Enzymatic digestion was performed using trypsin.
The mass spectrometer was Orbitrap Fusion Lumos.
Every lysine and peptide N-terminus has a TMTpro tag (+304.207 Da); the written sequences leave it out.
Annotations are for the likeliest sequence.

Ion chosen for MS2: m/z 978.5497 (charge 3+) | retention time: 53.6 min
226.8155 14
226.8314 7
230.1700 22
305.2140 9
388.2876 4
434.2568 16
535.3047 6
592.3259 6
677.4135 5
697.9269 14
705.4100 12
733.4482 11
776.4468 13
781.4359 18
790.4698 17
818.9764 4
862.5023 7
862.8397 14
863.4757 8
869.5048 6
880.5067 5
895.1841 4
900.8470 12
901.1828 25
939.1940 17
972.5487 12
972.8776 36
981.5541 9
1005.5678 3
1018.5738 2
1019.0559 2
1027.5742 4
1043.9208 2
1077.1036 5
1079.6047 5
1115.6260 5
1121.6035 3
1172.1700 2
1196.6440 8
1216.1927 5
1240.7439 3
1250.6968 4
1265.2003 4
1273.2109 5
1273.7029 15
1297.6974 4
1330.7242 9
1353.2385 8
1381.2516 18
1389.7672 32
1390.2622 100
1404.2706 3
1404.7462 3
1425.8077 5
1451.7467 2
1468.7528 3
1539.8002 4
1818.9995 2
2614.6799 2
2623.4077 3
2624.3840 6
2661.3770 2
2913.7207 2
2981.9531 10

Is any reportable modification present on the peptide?
None to report.

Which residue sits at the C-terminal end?
Threonine, symbol T.

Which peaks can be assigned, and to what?
tag ion 305.2140
b1 434.2568
b2 535.3047
b3 592.3259
a4 677.4135
b8^2 697.9269
b4 705.4100
b9^2 733.4482
b5 776.4468
y4 781.4359
b10^2 790.4698
b11^2 818.9764
y5-H2O 862.5023
b6 863.4757
b12^2 869.5048
y5 880.5067
precursor-H2O^3 972.5487
precursor-NH3^3 972.8776
y6 981.5541
b15-H2O^2 1018.5738
b15-NH3^2 1019.0559
b15^2 1027.5742
b16^2 1077.1036
y15^2 1079.6047
y8 1196.6440
y19^2 1250.6968
y9 1297.6974
y11 1468.7528
y12 1539.8002

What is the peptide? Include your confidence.
1. ETGIASVKANGTSQTVKDNT | 99%

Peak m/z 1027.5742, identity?
Identity of m/z 1027.5742: b15^2 - the first 15 residues (ETGIASVKANGTSQT), charge 2+.

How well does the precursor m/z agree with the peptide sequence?
Error in ppm: -0.5 (calculated m/z 978.5502).

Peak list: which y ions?
y4, y5, y6, y8, y9, y11, y12, y15 and y19.

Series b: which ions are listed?
b1, b2, b3, b4, b5, b6, b8, b9, b10, b11, b12, b15 and b16.